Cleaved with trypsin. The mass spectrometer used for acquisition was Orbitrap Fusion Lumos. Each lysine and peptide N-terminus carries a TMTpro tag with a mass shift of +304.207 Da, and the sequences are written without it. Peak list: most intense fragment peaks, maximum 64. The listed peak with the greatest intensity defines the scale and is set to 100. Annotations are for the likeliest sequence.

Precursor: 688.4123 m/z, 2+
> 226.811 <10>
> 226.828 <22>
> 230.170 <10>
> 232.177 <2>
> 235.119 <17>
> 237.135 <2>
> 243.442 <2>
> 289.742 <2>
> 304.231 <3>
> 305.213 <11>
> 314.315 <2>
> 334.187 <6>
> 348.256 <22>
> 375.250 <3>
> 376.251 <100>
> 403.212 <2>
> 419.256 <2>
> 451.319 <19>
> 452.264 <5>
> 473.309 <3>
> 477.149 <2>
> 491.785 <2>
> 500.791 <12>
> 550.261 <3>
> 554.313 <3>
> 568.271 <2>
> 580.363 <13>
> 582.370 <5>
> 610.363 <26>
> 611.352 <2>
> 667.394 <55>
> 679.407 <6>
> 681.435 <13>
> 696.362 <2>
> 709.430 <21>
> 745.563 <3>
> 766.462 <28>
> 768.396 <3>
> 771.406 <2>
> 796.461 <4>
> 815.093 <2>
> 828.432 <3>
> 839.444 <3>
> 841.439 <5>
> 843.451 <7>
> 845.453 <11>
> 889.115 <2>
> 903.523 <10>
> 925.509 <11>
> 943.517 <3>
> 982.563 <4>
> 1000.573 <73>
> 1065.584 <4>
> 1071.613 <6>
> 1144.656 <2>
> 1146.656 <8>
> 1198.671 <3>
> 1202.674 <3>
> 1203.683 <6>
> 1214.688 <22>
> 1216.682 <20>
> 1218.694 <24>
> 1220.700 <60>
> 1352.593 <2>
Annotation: y1 +K at 451.319 | y2 +E at 580.363 | y3 +S at 667.394 | y4 +V at 766.462 | y5 +H at 903.523 | y5++ at 452.264 | y6 +P at 1000.573 | y6++ at 500.791 | b1 +A at 376.251 | b2 +P at 473.309 | b3 +H at 610.363 | b4 +V at 709.430 | b5 +S at 796.461 | b6 +E at 925.509 | y6-H2O at 982.563 | y6-H2O++ at 491.785 | a1 at 348.256 | a3 at 582.370 | a4 at 681.435 | precursor-H2O++ at 679.407 | int. PH at 235.119 | int. HV at 237.135 | int. PHV at 334.187 | int. PHVSE at 550.261 | whole tag at 305.213
Candidate: APHVSEK - 0.99
Elemental formula: C49[13C]14H104N12[15N]4O17 | Theoretical neutral mass: 1374.8116 Da | Matched intensity: 63% | Backbone bonds with an ion: 6 of 6 | Residues whose order the peaks leave open: none